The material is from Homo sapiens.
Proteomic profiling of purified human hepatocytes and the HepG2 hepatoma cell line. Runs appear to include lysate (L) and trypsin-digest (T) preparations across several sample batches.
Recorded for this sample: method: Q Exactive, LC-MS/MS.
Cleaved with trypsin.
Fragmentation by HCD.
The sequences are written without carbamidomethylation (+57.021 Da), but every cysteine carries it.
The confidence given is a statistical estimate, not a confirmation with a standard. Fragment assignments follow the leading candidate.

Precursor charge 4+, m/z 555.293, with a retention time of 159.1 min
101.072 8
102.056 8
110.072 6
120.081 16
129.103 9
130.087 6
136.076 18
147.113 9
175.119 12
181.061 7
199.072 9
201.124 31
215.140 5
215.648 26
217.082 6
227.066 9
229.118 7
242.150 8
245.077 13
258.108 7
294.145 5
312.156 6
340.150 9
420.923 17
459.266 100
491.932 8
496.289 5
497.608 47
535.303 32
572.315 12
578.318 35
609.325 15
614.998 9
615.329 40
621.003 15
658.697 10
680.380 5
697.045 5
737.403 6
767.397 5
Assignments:
y1	175.12
y3^2+	215.65
y8^2+	496.29
y10^3+	420.92
y11^3+	459.27
y12^3+	497.61
y13^3+	535.30
y14^3+	578.32
y15^3+	621.00
y16^3+	658.70
y17^3+	697.05
b2	245.08
b2-H2O	227.07
b3-H2O	340.15
a1	102.06
a2	217.08
internal DL-CO	201.12
internal DL	229.12
internal LQ	242.15
internal QE	258.11
immonium Q	101.07
immonium Y	136.08
ID: EDLQELN[Deamidated]DRLAVYIDRVR
Est. probability: 0.55
Alternative assignments: EDLQ[Deamidated]ELNDRLAVYIDRVR (confidence 0.40)
Protein match: Prelamin-A/C (LMNA, P02545); Precursor neutral mass: 2217.143 Da